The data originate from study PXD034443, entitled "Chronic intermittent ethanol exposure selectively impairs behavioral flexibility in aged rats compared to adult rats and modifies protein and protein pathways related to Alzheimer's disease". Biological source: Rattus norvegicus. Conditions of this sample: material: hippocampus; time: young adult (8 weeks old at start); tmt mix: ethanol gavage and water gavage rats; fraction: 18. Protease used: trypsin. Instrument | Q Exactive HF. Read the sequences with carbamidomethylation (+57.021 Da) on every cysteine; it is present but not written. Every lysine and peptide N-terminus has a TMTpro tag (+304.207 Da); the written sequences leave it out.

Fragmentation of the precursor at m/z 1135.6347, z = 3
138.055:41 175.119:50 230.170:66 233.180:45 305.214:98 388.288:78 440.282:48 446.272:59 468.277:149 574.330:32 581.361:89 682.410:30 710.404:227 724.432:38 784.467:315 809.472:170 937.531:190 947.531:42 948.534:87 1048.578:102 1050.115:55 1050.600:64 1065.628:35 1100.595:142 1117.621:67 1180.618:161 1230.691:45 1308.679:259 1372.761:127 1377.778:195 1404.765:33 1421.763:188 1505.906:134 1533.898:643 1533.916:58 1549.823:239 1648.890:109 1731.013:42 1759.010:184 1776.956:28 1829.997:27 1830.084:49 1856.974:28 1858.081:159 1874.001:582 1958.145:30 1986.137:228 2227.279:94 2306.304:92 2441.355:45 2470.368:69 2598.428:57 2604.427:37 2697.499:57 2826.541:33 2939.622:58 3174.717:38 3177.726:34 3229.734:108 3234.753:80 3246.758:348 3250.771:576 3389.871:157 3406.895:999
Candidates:
- YLEVQYKPQVQIQMTYPLQGLTR, probability 0.99
Modified residues: only the fixed ones
Matched intensity: 20%
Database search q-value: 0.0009
Measured neutral mass: 3403.882 Da
Ion assignments: 175.119 = y1+ | 305.214 = whole tag | 440.282 = a1+ | 446.272 = y4+ | 468.277 = b1+ | 574.330 = y5+ | 581.361 = b2+ | 682.410 = a3+ | 710.404 = b3+ | 784.467 = y7+ | 809.472 = b4+ | 937.531 = b5+ | 947.531 = y8+ | 1048.578 = y9+ | 1100.595 = b6+ | 2441.355 = b15-NH3+